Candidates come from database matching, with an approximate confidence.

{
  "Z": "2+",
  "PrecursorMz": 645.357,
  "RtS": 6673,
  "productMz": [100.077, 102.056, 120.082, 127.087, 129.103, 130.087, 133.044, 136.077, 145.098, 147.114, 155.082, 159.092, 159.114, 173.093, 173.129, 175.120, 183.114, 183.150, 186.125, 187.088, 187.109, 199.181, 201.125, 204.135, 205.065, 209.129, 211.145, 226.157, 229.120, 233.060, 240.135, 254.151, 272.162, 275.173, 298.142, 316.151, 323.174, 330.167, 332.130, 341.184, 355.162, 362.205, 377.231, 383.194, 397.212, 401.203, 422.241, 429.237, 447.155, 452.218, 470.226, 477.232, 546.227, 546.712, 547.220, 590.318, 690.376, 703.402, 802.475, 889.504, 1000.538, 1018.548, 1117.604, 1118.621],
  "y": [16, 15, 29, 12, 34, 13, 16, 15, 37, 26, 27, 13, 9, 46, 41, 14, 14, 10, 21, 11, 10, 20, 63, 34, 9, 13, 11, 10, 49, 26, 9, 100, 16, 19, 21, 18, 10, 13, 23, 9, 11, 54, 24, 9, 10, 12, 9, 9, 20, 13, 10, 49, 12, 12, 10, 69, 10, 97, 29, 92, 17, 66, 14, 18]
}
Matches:
1. ATVQ(+0.98)SVLLDSAGK (99%)
PTMs: deamidation on Q4; Matched intensity: 71%; Backbone bonds with an ion: 11 of 12; Source protein: All-trans-retinol 13,14-reductase (RETSAT, Q6NUM9); Residues: 318-330; Order not shown by the fragments: A1-T2
Ions assigned: 129.10 y_1-H2O+ | 130.09 y_1-NH3+ | 145.10 a_2+ | 147.11 y_1+ | 155.08 b_2-H2O+ | 173.09 b_2+ | 173.13 int TV-CO | 183.11 int TV-H2O | 186.13 y_2-H2O+ | 187.11 y_2-NH3+ | 201.13 int TV | 204.14 y_2+ | 229.12 int VQ(+0.98) | 254.15 b_3-H2O+ | 272.16 b_3+ | 275.17 y_3+ | 298.14 int VQ(+0.98)S-H2O | 316.15 int VQ(+0.98)S | 330.17 int TVQ(+0.98) | 362.21 y_4+ | 383.19 b_4-H2O+ | 401.20 b_4+ | 429.24 int Q(+0.98)SVL | 470.23 b_5-H2O+ | 477.23 y_5+ | 590.32 y_6+ | 703.40 y_7+ | 802.48 y_8+ | 889.50 y_9+ | 1000.54 y_10-H2O+ | 1018.55 y_10+

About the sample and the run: Derived from Homo sapiens. Sample details: method: Q Exactive, LC-MS/MS. Enzyme: trypsin. The spectra were recorded with HCD fragmentation.